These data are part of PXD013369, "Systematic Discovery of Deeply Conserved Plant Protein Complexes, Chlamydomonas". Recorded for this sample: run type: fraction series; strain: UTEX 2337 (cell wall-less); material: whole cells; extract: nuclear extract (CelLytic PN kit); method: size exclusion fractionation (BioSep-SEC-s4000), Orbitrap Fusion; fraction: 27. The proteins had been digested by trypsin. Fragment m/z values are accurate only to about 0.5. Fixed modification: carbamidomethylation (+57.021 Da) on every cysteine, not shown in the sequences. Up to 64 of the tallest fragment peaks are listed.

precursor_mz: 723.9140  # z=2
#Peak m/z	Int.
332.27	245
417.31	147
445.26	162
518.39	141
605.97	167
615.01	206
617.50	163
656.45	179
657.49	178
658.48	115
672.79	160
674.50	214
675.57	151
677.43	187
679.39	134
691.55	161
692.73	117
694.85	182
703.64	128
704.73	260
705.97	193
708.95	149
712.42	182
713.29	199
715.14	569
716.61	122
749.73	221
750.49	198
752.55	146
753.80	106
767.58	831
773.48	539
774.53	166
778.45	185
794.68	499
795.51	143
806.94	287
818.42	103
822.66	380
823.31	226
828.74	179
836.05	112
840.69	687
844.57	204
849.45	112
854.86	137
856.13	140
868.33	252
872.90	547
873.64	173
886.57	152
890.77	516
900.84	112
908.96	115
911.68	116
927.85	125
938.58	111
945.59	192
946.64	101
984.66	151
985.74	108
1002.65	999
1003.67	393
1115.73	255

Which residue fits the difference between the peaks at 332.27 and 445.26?
gap=112.99; residue=leucine or isoleucine (L/I); residue mass=113.08

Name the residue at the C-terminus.
It is lysine (K).

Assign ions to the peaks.
ion	m/z
b3+	332.27
a4+	417.31
b4+	445.26
y4+	518.39
y12++	615.01
y5+	617.50
b7-H2O+	656.45
b7+	674.50
prec-H2O++	715.14
y6+	716.61
y7+	773.48
y7+ iso1	774.53
y8+	844.57
b10-H2O+	911.68
y9+	945.59
y9+ iso1	946.64
y10-H2O+	984.66
y10-H2O+ iso1	985.74
y10+	1002.65
y10+ iso1	1003.67
y11+	1115.73

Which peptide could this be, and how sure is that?
FALIGTAGVVELEK
Match probability: 0.99

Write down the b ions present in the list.
b3, b4 and b7.

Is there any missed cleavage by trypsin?
Missed cleavages: none.

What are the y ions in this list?
y4, y5, y6, y7, y8, y9, y10, y11 and y12.